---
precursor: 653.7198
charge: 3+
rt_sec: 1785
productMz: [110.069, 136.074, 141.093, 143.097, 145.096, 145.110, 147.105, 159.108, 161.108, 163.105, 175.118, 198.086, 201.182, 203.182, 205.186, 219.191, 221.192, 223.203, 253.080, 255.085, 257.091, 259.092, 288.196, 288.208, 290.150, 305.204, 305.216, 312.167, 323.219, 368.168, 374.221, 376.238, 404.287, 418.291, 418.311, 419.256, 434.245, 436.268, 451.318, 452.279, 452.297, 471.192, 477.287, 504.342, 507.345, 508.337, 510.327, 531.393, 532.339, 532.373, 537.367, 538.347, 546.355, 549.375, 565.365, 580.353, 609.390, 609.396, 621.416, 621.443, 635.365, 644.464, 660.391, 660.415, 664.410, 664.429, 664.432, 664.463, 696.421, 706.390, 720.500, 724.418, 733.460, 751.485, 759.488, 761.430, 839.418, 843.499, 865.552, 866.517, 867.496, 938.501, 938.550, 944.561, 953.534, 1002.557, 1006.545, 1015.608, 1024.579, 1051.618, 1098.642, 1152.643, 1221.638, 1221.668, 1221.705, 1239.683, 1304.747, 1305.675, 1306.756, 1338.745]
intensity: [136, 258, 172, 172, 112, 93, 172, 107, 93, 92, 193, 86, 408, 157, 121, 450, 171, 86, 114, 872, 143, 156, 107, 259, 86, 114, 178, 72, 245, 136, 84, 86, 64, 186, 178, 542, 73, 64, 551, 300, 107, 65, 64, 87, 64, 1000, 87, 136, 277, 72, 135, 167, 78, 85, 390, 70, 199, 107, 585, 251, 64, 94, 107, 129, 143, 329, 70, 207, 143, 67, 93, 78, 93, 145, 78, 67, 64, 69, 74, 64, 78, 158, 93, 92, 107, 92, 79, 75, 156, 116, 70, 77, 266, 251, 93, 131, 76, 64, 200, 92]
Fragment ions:
* 451.32 = y1 +K[iTRAQ8plex]
* 508.34 = y2 +G
* 621.42 = y3 +I
* 720.50 = y4 +V
* 452.28 = b1 +[iTRAQ8plex]-F
* 565.37 = b2 +L
* 664.43 = b3 +V
* 953.53 = b6 +SN[Deamidated]S
* 1024.58 = b7 +A
* 1338.75 = b11
* 733.46 = b4-H2O
* 1006.55 = b7-H2O
* 1221.64 = b10-H2O
* 537.37 = a2
Likeliest peptide: [iTRAQ8plex]-FLVSN[Deamidated]SAAGSVIGK[iTRAQ8plex]
Confidence in the match: 0.95
Formula: C74[13C]14H147N21[15N]2O26
Calculated mass: 1958.1298 Da
Share of listed intensity explained: 24%
Backbone bonds with an ion: 9 of 13

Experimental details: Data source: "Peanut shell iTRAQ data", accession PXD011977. Sample organism: Arachis hypogaea. Experimental condition: run type: fraction series; material: shell; extract: high-pH reversed-phase peptide fraction; itraq channels: mixed treatment conditions. The digesting enzyme was trypsin. The experiment used TripleTOF 5600 as its mass spectrometer.